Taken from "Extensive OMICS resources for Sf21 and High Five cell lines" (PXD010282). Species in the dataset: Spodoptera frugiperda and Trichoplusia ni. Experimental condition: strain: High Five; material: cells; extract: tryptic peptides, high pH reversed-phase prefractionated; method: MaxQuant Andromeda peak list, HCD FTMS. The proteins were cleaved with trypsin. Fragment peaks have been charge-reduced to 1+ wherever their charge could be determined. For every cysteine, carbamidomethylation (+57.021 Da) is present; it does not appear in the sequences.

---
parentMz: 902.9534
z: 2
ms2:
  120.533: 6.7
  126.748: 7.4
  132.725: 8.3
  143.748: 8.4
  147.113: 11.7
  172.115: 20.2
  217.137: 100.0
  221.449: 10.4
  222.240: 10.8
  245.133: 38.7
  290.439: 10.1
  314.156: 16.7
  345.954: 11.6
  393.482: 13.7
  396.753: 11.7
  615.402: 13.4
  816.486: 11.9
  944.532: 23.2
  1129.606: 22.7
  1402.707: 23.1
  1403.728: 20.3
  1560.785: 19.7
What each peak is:
147.113	y(1) +K
615.402	y(5)
944.532	y(8) +EEA
1129.606	y(10) +GQ
1402.707	y(13) +DGT
1560.785	y(15) +SA
245.133	b(2) +MI
314.156	b(3)-18
217.137	a(2)
Likeliest peptide: MISADGTGQEEALELLK (confidence 0.90)
Mods: none
Elemental formula: C76H129N19O29S
Calculated mass: 1803.8924 Da
Precursor error: -0.1 ppm
Protein match: Transcription elongation factor (LOC113500941, A0A7E5WB76)
Location: 17-33
Stretches of unproven order: M1-I2, S3-A4, D5-T7, G8-Q9, E10-A12, L13-L16